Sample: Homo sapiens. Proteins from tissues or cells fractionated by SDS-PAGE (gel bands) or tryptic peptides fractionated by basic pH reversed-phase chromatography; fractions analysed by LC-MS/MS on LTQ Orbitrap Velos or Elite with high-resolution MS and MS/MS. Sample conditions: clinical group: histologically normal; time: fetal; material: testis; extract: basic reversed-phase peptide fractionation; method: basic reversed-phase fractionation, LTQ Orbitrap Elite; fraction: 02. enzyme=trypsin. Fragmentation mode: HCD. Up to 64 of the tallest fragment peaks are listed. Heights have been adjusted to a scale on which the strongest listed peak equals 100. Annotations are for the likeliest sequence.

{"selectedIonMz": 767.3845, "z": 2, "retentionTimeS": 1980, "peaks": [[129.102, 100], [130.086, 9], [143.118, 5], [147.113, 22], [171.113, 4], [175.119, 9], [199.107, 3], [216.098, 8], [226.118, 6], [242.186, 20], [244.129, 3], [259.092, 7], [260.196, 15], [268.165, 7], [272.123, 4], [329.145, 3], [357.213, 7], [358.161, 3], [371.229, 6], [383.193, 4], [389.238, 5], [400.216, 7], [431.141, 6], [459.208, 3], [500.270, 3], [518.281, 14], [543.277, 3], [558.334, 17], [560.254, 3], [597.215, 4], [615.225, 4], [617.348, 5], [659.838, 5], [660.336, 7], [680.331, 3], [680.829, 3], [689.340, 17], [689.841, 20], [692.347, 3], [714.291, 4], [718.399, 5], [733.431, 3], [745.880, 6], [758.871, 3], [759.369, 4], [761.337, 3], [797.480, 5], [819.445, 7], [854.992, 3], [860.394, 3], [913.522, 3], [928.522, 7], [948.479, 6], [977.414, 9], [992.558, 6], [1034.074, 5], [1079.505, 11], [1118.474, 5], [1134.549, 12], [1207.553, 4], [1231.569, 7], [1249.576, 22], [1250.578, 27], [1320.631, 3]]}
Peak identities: {"y_1+ +K": 147.11, "y_2+ +I": 260.20, "y_3+ +E": 389.24, "y_4+ +E": 518.28, "y_5+ +V": 617.35, "y_6+ +T": 718.40, "y_7+ +T": 819.45, "y_8+ +E": 948.48, "y_10+ +GE": 1134.55, "y_11+ +D": 1249.58, "y_12++ +K": 689.34, "b_3+ +[+43.0058]-LKD": 400.22, "b_6++ +GEE": 358.16, "b_8++ +TT": 459.21, "y_1-NH3+": 130.09, "y_2-H2O+": 242.19, "y_3-H2O+": 371.23, "y_4-H2O+": 500.27, "y_11-H2O+": 1231.57, "y_12-H2O++": 680.33, "y_12-NH3++": 680.83, "b_2-NH3+": 268.17, "b_3-NH3+": 383.19, "a_1+": 129.10, "prec-NH3++": 758.87, "int KD": 244.13, "int EE": 259.09, "int DGEE": 431.14, "y_12++ iso1": 689.84, "prec-NH3++ iso1": 759.37, "y_11+ iso1": 1250.58}
Top hit: [+43.0058]-LKDGEETTVEEIK [0.99]
PTMs: carbamylation on the N-terminus | Calculated mass: 1532.7570 Da | Matched intensity: 68% | Protein: Medium-chain acyl-CoA ligase ACSF2, mitochondrial (ACSF2, Q96CM8) | Location: 558-570 | Taxon: Homo sapiens | Precursor neutral mass: 1532.754 Da